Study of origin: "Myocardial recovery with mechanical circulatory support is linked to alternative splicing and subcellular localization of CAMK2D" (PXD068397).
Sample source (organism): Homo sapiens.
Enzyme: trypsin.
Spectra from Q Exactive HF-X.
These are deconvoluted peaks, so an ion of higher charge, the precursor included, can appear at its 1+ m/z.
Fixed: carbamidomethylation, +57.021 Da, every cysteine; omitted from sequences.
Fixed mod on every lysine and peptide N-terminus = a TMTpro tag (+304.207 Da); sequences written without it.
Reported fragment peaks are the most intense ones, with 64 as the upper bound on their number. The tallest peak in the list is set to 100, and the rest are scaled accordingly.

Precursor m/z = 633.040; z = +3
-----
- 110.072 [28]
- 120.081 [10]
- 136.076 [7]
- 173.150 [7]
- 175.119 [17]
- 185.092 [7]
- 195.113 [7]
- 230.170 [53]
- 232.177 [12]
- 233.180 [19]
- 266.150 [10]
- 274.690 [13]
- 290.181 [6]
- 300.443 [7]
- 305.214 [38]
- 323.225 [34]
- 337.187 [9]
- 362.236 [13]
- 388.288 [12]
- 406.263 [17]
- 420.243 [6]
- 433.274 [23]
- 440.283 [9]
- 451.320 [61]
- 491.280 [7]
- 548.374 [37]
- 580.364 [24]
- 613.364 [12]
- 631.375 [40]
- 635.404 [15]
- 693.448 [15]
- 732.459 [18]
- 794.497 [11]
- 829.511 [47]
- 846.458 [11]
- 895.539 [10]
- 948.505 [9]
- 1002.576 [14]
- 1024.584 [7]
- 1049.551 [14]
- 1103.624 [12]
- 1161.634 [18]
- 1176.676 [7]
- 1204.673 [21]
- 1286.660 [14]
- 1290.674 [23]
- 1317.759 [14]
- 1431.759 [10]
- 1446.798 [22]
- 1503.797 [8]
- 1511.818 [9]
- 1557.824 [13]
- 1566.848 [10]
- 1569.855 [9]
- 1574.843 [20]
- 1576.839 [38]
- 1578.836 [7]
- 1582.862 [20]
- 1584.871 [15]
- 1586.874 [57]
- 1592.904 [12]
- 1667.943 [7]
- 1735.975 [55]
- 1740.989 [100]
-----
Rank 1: GAPTPPAATPPSPK (prob. 0.99)
Modifications: only the fixed ones | Formula: C74[13C]14H143N17[15N]4O24 | Monoisotopic mass: 1896.0966 Da | Share of listed intensity explained: 29% | Backbone bonds with an ion: 8 of 13 | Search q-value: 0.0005 | Protein match: Nascent polypeptide-associated complex subunit alpha, muscle-specific form (NACA, E9PAV3) | Protein's organism: Homo sapiens
Ion assignments: y1 at 451.320, y2 at 548.374, y2^2+ at 274.690, y3 at 635.404, y4 at 732.459, y5 at 829.511, b1 at 362.236, b2 at 433.274, b4 at 631.375, b13 at 1446.798, b4-18 at 613.364, int(PPA) at 266.150, int(PPAA) at 337.187, cleaved tag at 305.214